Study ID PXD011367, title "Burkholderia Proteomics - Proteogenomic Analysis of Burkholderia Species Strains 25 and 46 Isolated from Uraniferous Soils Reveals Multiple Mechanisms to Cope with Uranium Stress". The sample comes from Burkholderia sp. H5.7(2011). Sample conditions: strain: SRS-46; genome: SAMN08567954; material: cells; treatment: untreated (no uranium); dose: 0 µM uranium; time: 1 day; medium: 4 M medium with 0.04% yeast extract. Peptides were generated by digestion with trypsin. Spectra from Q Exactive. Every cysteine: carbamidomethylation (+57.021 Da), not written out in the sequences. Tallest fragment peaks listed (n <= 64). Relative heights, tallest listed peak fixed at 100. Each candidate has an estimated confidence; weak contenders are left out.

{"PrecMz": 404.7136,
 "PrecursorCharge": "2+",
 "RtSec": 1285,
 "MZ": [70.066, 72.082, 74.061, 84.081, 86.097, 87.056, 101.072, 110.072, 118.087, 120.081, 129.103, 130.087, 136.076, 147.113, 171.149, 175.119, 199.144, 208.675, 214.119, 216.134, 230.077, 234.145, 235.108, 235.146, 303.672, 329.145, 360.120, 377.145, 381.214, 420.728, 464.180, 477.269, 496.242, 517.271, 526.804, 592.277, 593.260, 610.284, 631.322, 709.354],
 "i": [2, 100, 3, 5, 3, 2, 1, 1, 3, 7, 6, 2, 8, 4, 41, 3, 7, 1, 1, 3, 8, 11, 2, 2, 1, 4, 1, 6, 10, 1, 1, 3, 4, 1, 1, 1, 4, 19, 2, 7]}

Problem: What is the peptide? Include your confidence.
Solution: VVNDFSK
Confidence in the match: firm, 99%

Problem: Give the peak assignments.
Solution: 72.082 imm V | 84.081 imm K-NH3 | 87.056 imm N | 120.081 imm F | 129.103 y_1-H2O | 130.087 y_1-NH3 | 147.113 y_1 | 171.149 a_2 | 199.144 b_2 | 214.119 int(VN) | 216.134 y_2-H2O | 230.077 int(ND) | 234.145 y_2 | 235.108 int(FS) | 329.145 int(VND) | 377.145 int(NDF) | 381.214 y_3 | 464.180 int(NDFS) | 496.242 y_4 | 592.277 y_5-H2O | 593.260 y_5-NH3 | 610.284 y_5 | 709.354 y_6